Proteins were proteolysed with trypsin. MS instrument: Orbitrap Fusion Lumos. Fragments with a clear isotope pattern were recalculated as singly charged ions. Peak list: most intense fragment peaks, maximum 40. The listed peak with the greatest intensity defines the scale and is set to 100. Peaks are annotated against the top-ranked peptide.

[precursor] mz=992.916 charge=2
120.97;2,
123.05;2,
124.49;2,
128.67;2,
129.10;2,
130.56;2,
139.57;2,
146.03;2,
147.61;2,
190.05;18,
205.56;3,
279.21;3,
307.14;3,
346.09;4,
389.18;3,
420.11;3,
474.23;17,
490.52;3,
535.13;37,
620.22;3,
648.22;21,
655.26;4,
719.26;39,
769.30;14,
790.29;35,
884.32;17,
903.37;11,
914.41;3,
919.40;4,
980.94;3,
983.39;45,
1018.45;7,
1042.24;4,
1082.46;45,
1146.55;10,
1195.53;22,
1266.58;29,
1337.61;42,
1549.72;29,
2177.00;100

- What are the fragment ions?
  - 307.14: y2 +C[Carbamidomethyl]K
- 655.26: y6
- 769.30: y7 +N
- 884.32: y8 +D
- 983.39: y9 +V
- 1082.46: y10 +V
- 1195.53: y11 +L
- 1266.58: y12 +A
- 1337.61: y13 +A
- 190.05: b1 +[Acetyl]-M[Oxidation]
- 420.11: b3 +DD
- 535.13: b4 +D
- 648.22: b5 +I
- 719.26: b6 +A
- 790.29: b7 +A
- 903.37: b8 +L
- 129.10: y1-H2O
- 919.40: y9-CH4SO
- 620.22: a5
- 346.09: internal DDD

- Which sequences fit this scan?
  [Acetyl]-M[Oxidation]DDDIAALVVDNGSGM[Oxidation]C[Carbamidomethyl]K (near certain)

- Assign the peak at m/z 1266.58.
  The ion at m/z 1266.58 is y12, corresponding to the last 12 residues (ALVVDNGSGMCK), charge 1+.

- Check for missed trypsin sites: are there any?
  No missed cleavages.